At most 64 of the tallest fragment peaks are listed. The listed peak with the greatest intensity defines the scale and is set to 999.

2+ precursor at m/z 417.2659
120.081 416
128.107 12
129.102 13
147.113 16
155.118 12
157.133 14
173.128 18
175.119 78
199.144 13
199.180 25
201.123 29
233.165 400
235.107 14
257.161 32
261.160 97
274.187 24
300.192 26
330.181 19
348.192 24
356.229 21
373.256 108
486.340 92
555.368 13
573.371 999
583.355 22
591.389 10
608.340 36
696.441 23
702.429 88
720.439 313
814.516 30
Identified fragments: 120.081 = imm(F), 173.128 = internal SI-CO, 175.119 = y(1), 199.144 = internal VV, 201.123 = internal SI, 233.165 = a(2), 235.107 = internal FS, 257.161 = y(2)-NH3, 261.160 = b(2), 274.187 = y(2), 300.192 = internal SIV, 330.181 = b(3)-H2O, 348.192 = b(3), 356.229 = y(3)-NH3, 373.256 = y(3), 486.340 = y(4), 573.371 = y(5), 702.429 = y(6)-H2O, 720.439 = y(6)
Assignment: LFSIVVR
Confidence: near certain
Close rivals: none
Modifications: none
Formula: C40H68N10O9
Calculated mass: 832.5171 Da
Mass error: +0.2 ppm
Matched intensity: 93%
Backbone bonds with an ion: 6 of 6
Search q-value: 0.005

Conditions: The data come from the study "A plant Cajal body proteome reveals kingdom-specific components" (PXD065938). The sample was sourced from Nicotiana benthamiana. Recorded for this sample: material: leaf nuclear fractions and isolated Cajal bodies; extract: fluorescence-activated sorted nuclei and particles, crosslink reversed; method: label-free, Orbitrap Exploris 480, top20 HCD; pooled peak list. The protease used was trypsin. Where isotope peaks gave a fragment's charge, it was converted to its singly charged m/z.